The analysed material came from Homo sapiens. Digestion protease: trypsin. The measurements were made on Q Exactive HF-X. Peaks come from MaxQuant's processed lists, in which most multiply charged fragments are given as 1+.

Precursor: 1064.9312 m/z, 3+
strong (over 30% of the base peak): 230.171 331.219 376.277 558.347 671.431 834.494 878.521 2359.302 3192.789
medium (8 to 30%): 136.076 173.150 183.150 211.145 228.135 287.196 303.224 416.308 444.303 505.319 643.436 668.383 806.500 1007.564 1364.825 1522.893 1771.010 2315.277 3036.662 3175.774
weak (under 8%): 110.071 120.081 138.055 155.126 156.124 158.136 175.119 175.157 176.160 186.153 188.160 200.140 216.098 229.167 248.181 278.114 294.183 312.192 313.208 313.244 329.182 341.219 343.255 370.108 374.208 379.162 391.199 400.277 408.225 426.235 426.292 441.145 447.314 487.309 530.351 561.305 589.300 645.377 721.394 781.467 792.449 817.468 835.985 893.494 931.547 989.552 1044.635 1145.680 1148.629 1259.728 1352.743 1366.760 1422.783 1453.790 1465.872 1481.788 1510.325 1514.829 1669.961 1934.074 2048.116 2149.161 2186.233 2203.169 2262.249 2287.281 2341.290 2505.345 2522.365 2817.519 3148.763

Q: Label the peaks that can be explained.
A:
immonium F: 120.08
immonium Y: 136.08
PL-CO internal: 183.15
IN-CO internal: 200.14
PL internal: 211.15
TN internal: 216.10
IN internal: 228.14
tag ion: 230.17
NY internal: 278.11
PLT-H2O internal: 294.18
a1: 303.22
PLT internal: 312.19
LTN internal: 329.18
b1: 331.22
INL internal: 341.22
LYP internal: 374.21
y1: 376.28
TNY internal: 379.16
NLY internal: 391.20
a2: 416.31
PLTN internal: 426.24
b2-H2O: 426.29
b2: 444.30
y2-H2O: 487.31
y2: 505.32
a3: 530.35
b3: 558.35
PLTNY internal: 589.30
a4: 643.44
GTK(+229.16)E internal: 645.38
y3: 668.38
b4: 671.43
y4: 781.47
a5: 806.50
b5-NH3: 817.47
b5: 834.49
y5: 878.52
b6: 931.55
y6-H2O: 989.55
y6: 1007.56
b7: 1044.64
b8: 1145.68
b9: 1259.73
y7: 1364.83
b10: 1422.78
y8: 1465.87
y9: 1522.89
y10: 1669.96
y11: 1771.01
y12: 1934.07
y13: 2048.12
y14: 2149.16
b15: 2186.23
y15: 2262.25
a16: 2287.28
b16: 2315.28
y16-H2O: 2341.29
y16: 2359.30
y17-NH3: 2505.35
y17: 2522.37
b20: 2817.52
precursor: 3192.79

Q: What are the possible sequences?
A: (+229.16)-TINLYPLTNYTFGTK(+229.16)EPLYEK(+229.16)
Estimated confidence: near certain, 99%
Also possible: none

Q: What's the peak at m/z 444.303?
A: The peak at m/z 444.303 belongs to b2, i.e. the first 2 residues (TI), charge 1+.